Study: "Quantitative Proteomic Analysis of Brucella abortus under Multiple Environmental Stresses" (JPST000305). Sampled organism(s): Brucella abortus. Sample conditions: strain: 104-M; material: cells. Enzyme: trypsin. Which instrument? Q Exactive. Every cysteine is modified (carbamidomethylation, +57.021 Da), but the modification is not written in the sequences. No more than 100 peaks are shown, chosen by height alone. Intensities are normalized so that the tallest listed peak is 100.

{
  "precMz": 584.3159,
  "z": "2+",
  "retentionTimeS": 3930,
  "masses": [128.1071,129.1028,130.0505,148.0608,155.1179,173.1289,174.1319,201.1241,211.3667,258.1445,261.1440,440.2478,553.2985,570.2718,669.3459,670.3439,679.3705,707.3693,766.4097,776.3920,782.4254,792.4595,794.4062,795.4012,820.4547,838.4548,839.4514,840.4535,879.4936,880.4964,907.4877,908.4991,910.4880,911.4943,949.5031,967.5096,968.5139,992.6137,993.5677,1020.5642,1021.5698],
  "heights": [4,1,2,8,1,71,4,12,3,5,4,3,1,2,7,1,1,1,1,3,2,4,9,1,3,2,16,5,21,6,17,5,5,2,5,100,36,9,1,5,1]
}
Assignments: -
Top hit: unidentified